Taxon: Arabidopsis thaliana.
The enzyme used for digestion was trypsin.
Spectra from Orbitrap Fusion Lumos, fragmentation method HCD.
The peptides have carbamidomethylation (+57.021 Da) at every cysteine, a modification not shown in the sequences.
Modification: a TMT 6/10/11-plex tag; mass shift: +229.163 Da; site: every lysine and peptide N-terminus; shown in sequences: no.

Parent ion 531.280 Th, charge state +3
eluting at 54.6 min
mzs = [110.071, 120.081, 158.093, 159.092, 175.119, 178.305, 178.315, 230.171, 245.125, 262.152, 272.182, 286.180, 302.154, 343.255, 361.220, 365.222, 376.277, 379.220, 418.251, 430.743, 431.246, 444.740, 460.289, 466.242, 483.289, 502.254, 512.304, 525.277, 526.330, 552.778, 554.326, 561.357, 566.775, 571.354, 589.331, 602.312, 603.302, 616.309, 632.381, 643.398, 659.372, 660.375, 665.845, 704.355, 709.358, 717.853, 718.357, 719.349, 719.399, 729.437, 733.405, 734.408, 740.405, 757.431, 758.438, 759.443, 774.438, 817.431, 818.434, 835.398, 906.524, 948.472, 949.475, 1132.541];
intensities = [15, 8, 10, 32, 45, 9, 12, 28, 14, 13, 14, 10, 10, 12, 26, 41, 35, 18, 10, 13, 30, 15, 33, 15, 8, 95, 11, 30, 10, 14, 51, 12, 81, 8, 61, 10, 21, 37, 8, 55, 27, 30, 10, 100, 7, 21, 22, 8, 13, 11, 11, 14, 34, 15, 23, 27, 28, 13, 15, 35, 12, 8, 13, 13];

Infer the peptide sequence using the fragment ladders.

Taking the precursor at m/z 531.280 with its charge of 3+, we get a neutral mass of 1590.818 Da.

Here is the y series, read from the C-terminus and starting from water plus a proton (19.018):
y1 175.119: +156.101 = R
y2 262.152: +87.033 = S
y3 361.220: +99.068 = V
y4 460.289: +99.069 = V
y5 589.331: +129.042 = E
y6 704.355: +115.024 = D
y7 835.398: +131.043 = M
From: last y ion; to: whole peptide (MH+); difference: 756.43 = residues not identified by this step

Start at 1.007 (a proton) and follow the b series from the N-terminus:
b? 571.354: +570.347 = residues not identified by this step
b? 757.431: +186.077 = W
b? 1132.541: +375.110 = residues not identified by this step

These singly charged ions give only part of the sequence: [570.347 Da]WMDEVVSR.

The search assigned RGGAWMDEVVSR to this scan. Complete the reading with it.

Gap 570.347 -> (+229.16)-RGGA (570.344)
Peptide mass: 1590.814 Da (calculated).

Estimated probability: 99%
Fragment ions: {"y_1-NH3": 158.093, "Imm-W": 159.092, "y_1": 175.119, "cleaved tag": 230.171, "y_2-NH3": 245.125, "y_2": 262.152, "b_4++": 286.180, "y_3": 361.220, "b_5++": 379.220, "b_6++": 444.740, "y_4": 460.289, "b_3-NH3": 483.289, "b_7++": 502.254, "precursor-H2O+++": 525.277, "b_4-NH3": 554.326, "b_8++": 566.775, "b_4": 571.354, "y_5": 589.331, "b_9++": 616.309, "b_10++": 665.845, "y_6": 704.355, "b_11++": 709.358, "a_5": 729.437, "b_5-NH3": 740.405, "b_5": 757.431, "y_7": 835.398, "b_8": 1132.541}
Further peaks fit a co-eluting peptide: PAGGFVVGDGQK (3+, m/z 530.64): y_1 376.277, b_4 512.304, y_3 561.357, b_5 659.372, y_5 733.405, b_6 758.438